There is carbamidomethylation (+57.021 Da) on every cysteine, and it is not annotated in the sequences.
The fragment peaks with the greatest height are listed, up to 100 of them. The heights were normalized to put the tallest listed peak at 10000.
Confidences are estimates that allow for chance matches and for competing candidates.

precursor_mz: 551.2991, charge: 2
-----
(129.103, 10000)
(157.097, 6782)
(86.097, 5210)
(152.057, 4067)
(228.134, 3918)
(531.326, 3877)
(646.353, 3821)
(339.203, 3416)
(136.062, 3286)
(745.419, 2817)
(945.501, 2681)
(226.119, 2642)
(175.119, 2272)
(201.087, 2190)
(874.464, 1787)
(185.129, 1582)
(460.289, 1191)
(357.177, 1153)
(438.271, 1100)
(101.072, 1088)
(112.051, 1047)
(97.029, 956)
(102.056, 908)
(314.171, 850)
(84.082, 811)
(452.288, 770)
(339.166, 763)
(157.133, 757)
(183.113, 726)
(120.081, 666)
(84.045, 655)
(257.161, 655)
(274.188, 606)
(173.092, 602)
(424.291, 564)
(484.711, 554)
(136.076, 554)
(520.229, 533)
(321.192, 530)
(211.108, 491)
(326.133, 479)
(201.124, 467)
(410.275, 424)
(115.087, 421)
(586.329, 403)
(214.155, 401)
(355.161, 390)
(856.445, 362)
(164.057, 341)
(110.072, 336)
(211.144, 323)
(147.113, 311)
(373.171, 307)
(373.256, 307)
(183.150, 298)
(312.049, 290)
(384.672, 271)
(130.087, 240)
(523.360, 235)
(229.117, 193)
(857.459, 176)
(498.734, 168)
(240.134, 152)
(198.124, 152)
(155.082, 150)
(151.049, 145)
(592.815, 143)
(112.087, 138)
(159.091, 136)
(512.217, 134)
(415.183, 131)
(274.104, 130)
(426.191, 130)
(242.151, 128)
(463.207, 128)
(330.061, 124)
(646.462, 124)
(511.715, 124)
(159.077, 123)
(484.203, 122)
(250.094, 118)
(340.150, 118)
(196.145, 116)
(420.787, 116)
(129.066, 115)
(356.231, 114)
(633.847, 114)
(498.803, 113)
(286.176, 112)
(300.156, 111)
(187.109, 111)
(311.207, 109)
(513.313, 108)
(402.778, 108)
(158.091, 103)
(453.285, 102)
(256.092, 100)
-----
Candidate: [Carbamyl]-IAEVDASVVR
Match confidence: 0.99
PTMs: carbamylation on the N-terminus
Monoisotopic mass: 1100.5826 Da
Cleavages seen: 9 of 9
Protein: Cytochrome b-c1 complex subunit 1, mitochondrial (UQCRC1, P31930)
Protein positions: 433-442
Protein's organism: Homo sapiens
Observed mass: 1100.584 Da
Order taken from the database: none
Ion assignments:
ion	m/z
y1	175.119
y2	274.188
y3	373.256
y4	460.289
y5	531.326
y6	646.353
y7	745.419
y8	874.464
y9	945.501
b1	157.097
b2	228.134
b3	357.177
y1-NH3	158.091
y2-NH3	257.161
y3-NH3	356.231
y5-H2O	513.313
b3-H2O	339.166
a1	129.103
int. AS	159.077
int. AE-CO	173.092
int. SV	187.109
int. AE	201.087
int. EV-CO	201.124
int. EV-H2O	211.108
int. EV	229.117
int. DAS-H2O	256.092
int. DAS	274.104
int. SVV	286.176
int. AEV	300.156
int. VDAS	373.171
int. AEVD	415.183
imm E-H2O	84.045
imm L/I	86.097
imm E	102.056
imm R-NH3	112.087

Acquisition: The sample originates from Homo sapiens. Recorded for this sample: material: lung tissue; clinical group: lung squamous cell carcinoma tumor; method: label-free LC-MS/MS, Q Exactive, basic reversed-phase fractionation; fraction: bRPLC fraction 05. Digested with trypsin. The fragmentation method was HCD.